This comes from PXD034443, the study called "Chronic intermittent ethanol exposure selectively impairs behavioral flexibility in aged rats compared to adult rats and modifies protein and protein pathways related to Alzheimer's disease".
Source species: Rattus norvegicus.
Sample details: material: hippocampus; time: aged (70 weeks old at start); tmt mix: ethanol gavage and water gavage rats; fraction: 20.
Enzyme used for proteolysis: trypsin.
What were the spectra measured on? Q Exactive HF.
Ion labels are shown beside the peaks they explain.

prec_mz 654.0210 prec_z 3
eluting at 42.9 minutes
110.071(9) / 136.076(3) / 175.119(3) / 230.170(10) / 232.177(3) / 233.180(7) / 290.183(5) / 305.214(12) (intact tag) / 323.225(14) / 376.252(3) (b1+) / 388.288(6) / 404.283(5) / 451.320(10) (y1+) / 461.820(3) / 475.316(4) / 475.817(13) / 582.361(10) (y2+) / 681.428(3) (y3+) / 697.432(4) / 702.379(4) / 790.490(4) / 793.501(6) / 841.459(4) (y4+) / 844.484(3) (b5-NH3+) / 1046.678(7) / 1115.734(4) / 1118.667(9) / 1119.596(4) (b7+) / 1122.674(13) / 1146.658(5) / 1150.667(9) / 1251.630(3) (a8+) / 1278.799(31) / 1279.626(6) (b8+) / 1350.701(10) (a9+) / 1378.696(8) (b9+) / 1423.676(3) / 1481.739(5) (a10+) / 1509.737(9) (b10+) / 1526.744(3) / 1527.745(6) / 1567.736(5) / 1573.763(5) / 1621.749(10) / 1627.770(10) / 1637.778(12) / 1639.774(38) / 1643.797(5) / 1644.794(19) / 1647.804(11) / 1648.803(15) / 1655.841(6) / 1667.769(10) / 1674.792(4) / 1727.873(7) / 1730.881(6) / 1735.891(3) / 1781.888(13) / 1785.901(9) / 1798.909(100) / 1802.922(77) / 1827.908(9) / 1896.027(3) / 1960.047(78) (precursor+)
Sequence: [TMTpro]-ASLREEEC[Carbamidomethyl]VMK[TMTpro] (moderate)